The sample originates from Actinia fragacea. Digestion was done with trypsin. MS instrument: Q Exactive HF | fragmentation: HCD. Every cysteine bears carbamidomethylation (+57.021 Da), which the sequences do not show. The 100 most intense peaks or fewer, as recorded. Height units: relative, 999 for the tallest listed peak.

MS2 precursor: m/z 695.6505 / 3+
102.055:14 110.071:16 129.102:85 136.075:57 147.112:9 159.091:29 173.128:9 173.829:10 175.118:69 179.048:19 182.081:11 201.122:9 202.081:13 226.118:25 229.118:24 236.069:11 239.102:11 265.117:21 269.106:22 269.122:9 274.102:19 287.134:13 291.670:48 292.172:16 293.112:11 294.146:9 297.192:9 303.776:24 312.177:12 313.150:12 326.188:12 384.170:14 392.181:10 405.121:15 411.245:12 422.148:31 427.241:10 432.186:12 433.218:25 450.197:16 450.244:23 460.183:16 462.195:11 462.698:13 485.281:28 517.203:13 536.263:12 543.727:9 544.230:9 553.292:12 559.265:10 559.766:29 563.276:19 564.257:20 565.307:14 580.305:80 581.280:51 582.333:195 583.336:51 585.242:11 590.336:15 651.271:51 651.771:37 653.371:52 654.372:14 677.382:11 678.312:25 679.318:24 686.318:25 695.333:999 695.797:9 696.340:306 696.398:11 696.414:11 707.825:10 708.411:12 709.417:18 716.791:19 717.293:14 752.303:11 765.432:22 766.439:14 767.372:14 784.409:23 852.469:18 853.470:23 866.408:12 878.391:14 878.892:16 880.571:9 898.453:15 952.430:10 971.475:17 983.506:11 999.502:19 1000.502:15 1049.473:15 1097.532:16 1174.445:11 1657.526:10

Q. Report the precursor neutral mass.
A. 2083.930 Da, where the mass equals 3 times (m/z − 1.00728).

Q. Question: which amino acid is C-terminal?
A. Arginine [R].

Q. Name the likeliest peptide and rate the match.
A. SNKPEDHDYTNMAPPVNR
ID confidence: 0.99

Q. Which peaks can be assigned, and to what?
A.
y5 582.333
y1 175.118
immonium Y 136.075
y6 653.371
y5 isotope 583.336
b11²⁺ 651.271
y5²⁺ 291.670
b11²⁺ isotope 651.771
y4 485.281
y7 784.409
b12²⁺ 716.791
y9 999.502
y15²⁺ isotope 878.892
y5²⁺ isotope 292.172
immonium H 110.071
y8 898.453
y9 isotope 1000.502
y5-NH3 565.307
b12²⁺ isotope 717.293
immonium E 102.055
y15²⁺ 878.391
y6 isotope 654.372
b2 202.081
int(HDYT) 517.203
b8²⁺ isotope 462.698
b3-NH3 313.150
b8²⁺ 462.195
b13²⁺ 752.303
b10-H2O²⁺ 585.242
y12²⁺ 707.825
b9²⁺ 543.727
b9²⁺ isotope 544.230

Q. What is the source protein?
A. GRB2-associated-binding protein 1-like isoform X1 (LOC116300273, A0A6P8IEY6, Actinia tenebrosa), residues 527 to 544.

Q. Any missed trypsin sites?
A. It has none.